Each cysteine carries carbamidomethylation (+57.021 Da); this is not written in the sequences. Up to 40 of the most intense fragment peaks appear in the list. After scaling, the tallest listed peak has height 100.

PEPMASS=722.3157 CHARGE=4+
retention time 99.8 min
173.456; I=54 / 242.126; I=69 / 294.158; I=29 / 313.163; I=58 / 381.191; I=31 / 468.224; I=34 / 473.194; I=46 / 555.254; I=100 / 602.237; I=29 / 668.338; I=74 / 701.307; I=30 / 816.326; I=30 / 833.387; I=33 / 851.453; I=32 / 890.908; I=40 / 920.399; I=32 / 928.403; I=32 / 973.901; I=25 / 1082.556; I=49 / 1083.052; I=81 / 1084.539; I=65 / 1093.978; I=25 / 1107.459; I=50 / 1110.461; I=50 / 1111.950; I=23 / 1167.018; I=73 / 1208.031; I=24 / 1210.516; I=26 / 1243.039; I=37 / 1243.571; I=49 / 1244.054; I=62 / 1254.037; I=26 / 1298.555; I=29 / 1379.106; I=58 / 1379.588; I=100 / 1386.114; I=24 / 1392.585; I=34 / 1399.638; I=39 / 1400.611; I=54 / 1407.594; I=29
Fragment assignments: z2+ 294.158, z3+ 381.191, z4+ 468.224, z5+ 555.254, z6+ 668.338, z16++ 890.908, z20++ 1093.978, z22++ 1208.031, z25+++ 928.403, c2+ 242.126, c3+ 313.163, c4+ 473.194, c5+ 602.237, c6+ 701.307, c7+ 816.326, c10+ 1107.459, c13+ 1392.585, c18++ 973.901, c20++ 1110.461, c22++ 1210.516, c23++ 1254.037
Assignment: SHACEVDAYGMPGGCSHICLLSSSYK
Assignment confidence: very high
Modifications: only the fixed ones
Elemental formula: C120H184N34O41S4
Calculated monoisotopic mass: 2885.2241 Da
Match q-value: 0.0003
Species: Mus musculus
Precursor neutral mass: 2885.234 Da
Residues whose order the peaks leave open: A8-G10, M11-G13, G14-I18, C19-L20, Y25-K26

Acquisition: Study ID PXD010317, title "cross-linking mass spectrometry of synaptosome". The biological source of the sample is Mus musculus. Cross-linking mass spectrometry with the MS-cleavable cross-linker DSSO was used to map protein-protein interactions and complex architecture in synaptosome and microsome fractions from mouse hippocampus and cerebellum. Each preparation was fractionated by strong cation exchange and the later, higher-charged fractions were analysed by LC-MS. Experimental condition: run type: fraction series; strain: C57BL/6; material: cerebellum; extract: synaptosome fraction; treatment: DSSO cross-linking; fraction: SCX fraction 19. Protease for the digest: trypsin. The peptide ions were fragmented by ETD; the mass spectrometer was LTQ Orbitrap Elite.